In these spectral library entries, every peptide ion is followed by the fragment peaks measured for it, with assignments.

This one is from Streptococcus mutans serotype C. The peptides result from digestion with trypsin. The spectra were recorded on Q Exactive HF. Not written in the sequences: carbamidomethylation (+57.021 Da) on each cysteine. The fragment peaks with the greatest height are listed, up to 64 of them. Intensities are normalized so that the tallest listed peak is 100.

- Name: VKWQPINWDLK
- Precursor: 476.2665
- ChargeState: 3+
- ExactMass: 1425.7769
Ion m/z,RelativeIntensity,annotation
110.071,8.9,
120.081,51.0,
129.102,100.0,y1-H2O+
130.066,26.2,
130.087,18.5,y1-NH3+
136.076,34.5,
147.113,34.7,y1+
159.091,35.1,imm(W)
175.119,8.3,
183.149,35.3,
211.143,8.4,b2-NH3+
216.571,38.8,
228.170,9.7,b2+
240.135,5.3,
242.186,5.4,y2-H2O+
254.149,5.8,
260.196,38.3,y2+
262.151,7.0,
301.129,19.9,
315.145,8.5,
325.187,5.4,int PIN
339.205,6.2,int QPI
375.223,9.2,y3+
416.156,8.7,int NWD
418.756,7.2,
425.214,8.4,
467.280,6.7,
471.233,8.9,
512.743,6.3,
542.308,10.8,b4+
561.311,9.5,
597.791,5.8,
626.299,18.1,
658.314,7.2,y5-NH3+
675.349,47.2,y5+
675.837,6.3,
676.344,19.5,
788.426,8.9,y6+
808.451,6.8,
819.424,9.5,
836.495,8.1,
885.482,7.0,y7+
933.540,9.2,
//
Conf.: confident, 99%

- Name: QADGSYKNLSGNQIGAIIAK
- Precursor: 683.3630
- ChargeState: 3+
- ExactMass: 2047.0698
Ion m/z,RelativeIntensity,annotation
147.112,14.6,y1+
154.097,8.1,
155.081,22.0,
159.112,100.0,
172.108,15.0,a2+
175.119,13.3,
183.075,8.5,b2-NH3+
187.107,17.6,
200.103,9.9,b2+
200.138,10.6,y2-H2O+
218.150,25.9,y2+
242.149,24.4,int IGA
286.149,8.4,
297.119,7.1,b3-H2O+
298.103,6.7,b3-NH3+
303.177,6.3,
313.185,8.8,
331.233,20.9,y3+
355.232,16.1,int IGAI
424.142,11.3,
426.269,6.2,
441.175,6.3,b5-H2O+
442.159,6.2,b5-NH3+
444.317,11.4,y4+
450.247,12.6,
515.353,6.6,y5+
521.283,25.3,
572.374,64.0,y6+
587.211,7.6,
592.319,48.7,
604.236,6.7,b6-H2O+
621.269,5.6,
655.396,9.2,
656.393,12.9,
665.293,7.5,
685.459,32.5,y7+
703.351,11.3,
720.378,39.9,
732.332,7.8,b7-H2O+
770.337,6.2,
796.490,6.9,y8-NH3+
813.517,5.7,y8+
828.370,5.8,
829.360,8.5,
833.458,19.5,
847.355,14.0,b8-NH3+
873.431,10.5,
873.933,18.7,
899.377,13.3,
914.411,6.2,
922.436,15.3,
930.947,27.4,
931.446,67.9,
956.435,8.2,
960.439,10.0,b9-NH3+
962.503,13.2,
984.580,15.9,y10+
1028.423,15.4,
1071.620,16.0,y11+
1085.486,9.5,
1091.539,7.8,
1092.542,7.8,
1214.528,15.2,
1328.591,6.2,
//
Conf.: confident, 99%

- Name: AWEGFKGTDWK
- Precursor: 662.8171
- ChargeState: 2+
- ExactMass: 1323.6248
Ion m/z,RelativeIntensity,annotation
99.056,17.6,
110.072,7.6,
120.081,18.0,imm(F)
129.102,54.0,y1-H2O+
130.087,10.2,y1-NH3+
132.081,10.7,
136.076,100.0,
142.122,24.3,
147.113,24.6,y1+
159.092,19.9,imm(W)
178.087,6.8,
181.097,18.2,
185.090,5.3,
187.087,21.2,
187.144,43.7,
197.128,8.6,
215.139,24.3,
217.104,28.6,
223.108,71.6,
230.128,25.2,a2+
237.125,15.5,
258.123,28.6,b2+
303.693,9.5,
316.166,6.0,y2-NH3+
333.191,42.4,y2+
336.118,7.9,
402.196,9.1,int KGTD
411.222,8.7,
540.261,6.0,
568.346,18.8,
606.291,20.0,y5+
611.304,8.9,
734.378,9.8,y6+
774.356,5.6,
889.389,6.2,
925.390,7.0,
938.465,21.1,y8+
946.415,31.5,
992.439,8.9,b9+
993.467,7.2,
1049.492,8.2,y9-H2O+
1067.510,24.2,y9+
1109.470,31.7,
1210.519,8.0,
//
Conf.: confident, 99%

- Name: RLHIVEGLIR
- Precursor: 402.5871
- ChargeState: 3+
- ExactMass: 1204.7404
Ion m/z,RelativeIntensity,annotation
84.081,9.0,
86.097,100.0,imm(L/I)
175.119,8.4,y1+
204.129,4.8,b3++
216.233,8.8,
216.251,8.1,
217.296,5.3,
217.321,25.3,
306.161,5.3,
407.250,40.0,b3+
426.217,6.3,
458.309,17.1,y4+
505.254,35.4,
520.341,7.1,b4+
587.349,25.0,y5+
589.330,5.4,
686.416,16.3,y6+
//
Conf.: confident, 99%

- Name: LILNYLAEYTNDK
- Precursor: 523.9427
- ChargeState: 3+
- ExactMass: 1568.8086
Ion m/z,RelativeIntensity,annotation
110.071,11.6,
120.081,38.3,
129.102,56.2,y1-H2O+
130.086,10.0,y1-NH3+
136.075,100.0,imm(Y)
147.112,21.8,y1+
159.092,25.7,
173.127,5.8,
175.119,24.0,
199.180,44.6,a2+
201.087,8.6,int AE
202.082,6.5,
213.085,12.1,
215.138,6.8,
216.982,27.5,
217.006,13.4,
227.175,28.2,b2+
228.135,21.9,int LN
262.138,8.9,y2+
277.155,6.8,int YL
326.170,19.7,
345.217,9.4,
348.189,7.6,int YLA
376.185,20.0,y3+
391.197,34.8,int LNY
422.244,7.1,
454.304,7.8,b4+
461.270,7.7,
477.226,36.3,y4+
487.245,6.4,
504.279,11.7,int ILNY
514.800,7.7,
572.342,7.2,
615.380,12.9,
617.360,24.8,b5+
640.292,34.0,y5+
746.417,12.9,
769.335,25.3,y6+
818.415,13.2,
840.366,36.5,y7+
843.470,12.5,
//
Conf.: confident, 99%